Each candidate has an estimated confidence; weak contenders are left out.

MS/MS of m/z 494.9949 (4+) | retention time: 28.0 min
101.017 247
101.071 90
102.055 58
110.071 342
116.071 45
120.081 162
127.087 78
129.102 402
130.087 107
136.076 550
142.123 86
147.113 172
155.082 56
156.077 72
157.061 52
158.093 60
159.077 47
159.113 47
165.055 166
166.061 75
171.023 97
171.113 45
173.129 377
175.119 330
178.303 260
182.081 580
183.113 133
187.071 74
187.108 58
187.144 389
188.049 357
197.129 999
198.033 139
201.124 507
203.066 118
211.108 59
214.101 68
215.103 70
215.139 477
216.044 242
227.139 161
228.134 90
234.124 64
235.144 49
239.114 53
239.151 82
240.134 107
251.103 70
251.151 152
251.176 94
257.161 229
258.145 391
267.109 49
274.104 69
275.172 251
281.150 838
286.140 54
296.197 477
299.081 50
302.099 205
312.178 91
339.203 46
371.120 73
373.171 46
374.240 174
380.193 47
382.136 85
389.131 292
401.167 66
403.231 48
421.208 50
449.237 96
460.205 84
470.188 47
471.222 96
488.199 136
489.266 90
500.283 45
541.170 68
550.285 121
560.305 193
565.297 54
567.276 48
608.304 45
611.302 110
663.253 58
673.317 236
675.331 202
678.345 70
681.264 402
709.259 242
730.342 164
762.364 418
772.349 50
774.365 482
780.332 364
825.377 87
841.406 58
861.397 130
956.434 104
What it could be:
1. IHEDLNSVIDYQTHHR | 0.90
PTMs: none
Monoisotopic mass: 1975.9500 Da
Error: +0.2 ppm
Bonds covered: 10 of 15
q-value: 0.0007
Source protein: GOLD domain-containing protein (O3P69_006321, A0AAW0U3B7)
Organism: Scylla paramamosain
Precursor neutral mass: 1975.950 Da
Residues whose order the peaks leave open: I1-H2, D4-L5, N6-I9
Peak assignments: {"101.07": "immonium Q", "102.06": "immonium E", "110.07": "immonium H", "136.08": "immonium Y", "158.09": "y1-NH3", "175.12": "y1", "251.15": "b2", "312.18": "y2", "380.19": "b3", "421.21": "y6++", "449.24": "y3", "550.29": "y4", "608.30": "b5", "678.35": "y5", "841.41": "y6", "956.43": "y7"}

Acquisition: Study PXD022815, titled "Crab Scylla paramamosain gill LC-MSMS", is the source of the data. Derived from Scylla paramamosain. Digestion protease: trypsin. Run on Orbitrap Fusion Lumos, fragmented with HCD.